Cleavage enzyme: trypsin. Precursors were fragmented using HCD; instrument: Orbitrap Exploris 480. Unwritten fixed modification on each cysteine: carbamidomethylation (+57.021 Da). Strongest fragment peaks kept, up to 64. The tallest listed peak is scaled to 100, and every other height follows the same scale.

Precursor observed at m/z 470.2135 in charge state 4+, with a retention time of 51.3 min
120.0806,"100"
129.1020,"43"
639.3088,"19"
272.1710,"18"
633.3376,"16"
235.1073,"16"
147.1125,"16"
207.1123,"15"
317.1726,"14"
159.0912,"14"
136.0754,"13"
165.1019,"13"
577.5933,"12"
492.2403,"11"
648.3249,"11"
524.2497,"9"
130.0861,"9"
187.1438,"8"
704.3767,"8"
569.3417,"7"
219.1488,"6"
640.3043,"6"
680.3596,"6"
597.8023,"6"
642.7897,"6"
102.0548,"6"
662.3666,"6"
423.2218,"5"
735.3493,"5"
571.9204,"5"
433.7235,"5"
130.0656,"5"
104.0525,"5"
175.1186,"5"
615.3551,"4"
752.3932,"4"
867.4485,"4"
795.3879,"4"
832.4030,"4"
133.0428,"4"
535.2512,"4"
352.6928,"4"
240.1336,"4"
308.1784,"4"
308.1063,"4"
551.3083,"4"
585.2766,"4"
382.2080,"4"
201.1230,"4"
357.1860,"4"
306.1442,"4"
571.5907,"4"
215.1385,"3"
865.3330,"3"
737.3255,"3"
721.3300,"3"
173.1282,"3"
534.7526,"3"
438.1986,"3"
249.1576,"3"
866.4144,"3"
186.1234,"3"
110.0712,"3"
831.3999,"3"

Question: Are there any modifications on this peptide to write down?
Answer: None.

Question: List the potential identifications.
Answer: FCTGKDTSDWEKFEK
Certainty: 99%

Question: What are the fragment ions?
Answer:
immonium F 120.0806
y1-H2O+ 129.1020
y1+ 147.1125
immonium W 159.0912
y14+++ 577.5933
y13+++ 524.2497
y1-NH3+ 130.0861
y5+ 680.3596
y10++ 642.7897
immonium E 102.0548
y3+ 423.2218
y12++ 735.3493
y6++ 433.7235
y2-NH3++ 130.0656
immonium C(cam) 133.0428
y8++ M+1 535.2512
b2+ 308.1063
y9++ 585.2766
y8++ 534.7526

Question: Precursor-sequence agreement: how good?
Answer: Calculation gives m/z 470.2148, hence an error of -2.8 ppm.

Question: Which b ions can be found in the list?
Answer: b2.